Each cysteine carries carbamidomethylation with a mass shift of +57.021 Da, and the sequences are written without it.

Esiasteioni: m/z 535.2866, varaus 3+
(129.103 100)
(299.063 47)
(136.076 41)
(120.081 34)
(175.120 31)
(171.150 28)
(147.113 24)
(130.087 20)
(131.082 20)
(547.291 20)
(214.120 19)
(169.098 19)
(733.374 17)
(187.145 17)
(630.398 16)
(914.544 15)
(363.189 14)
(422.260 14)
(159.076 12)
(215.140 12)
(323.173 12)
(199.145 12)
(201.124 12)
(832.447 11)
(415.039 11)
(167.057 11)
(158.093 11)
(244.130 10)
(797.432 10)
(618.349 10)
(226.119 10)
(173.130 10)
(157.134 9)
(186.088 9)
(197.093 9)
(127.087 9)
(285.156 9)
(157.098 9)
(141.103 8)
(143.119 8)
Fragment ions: y1 (147.113), y3 (363.189), y6 (618.349), y7 (733.374), y8 (832.447), b2 (214.120), b3 (285.156), y1-H2O (129.103), y1-NH3 (130.087), b2-NH3 (197.093)
Matches:
- VNAMIDKVN(deam)GVVSEK - high
PTMs: deamidation on N9
Precursor mass error: +5.8 ppm
Backbone bonds with an ion: 7 of 14
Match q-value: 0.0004
Source protein: Uncharacterized protein (KsCSTR_12520, Q1Q0G1)
Protein positions: 5-19
Species: Kuenenia stuttgartiensis
Neutral mass: 1602.838 Da

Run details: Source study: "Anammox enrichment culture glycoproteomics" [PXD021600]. Species listed for the study: Candidatus Kuenenia stuttgartensis and Candidatus Brocadia sapporoensis. Sample details: material: enrichment culture biomass. Proteolysis was carried out with trypsin. Instrument and fragmentation method: Q Exactive, HCD.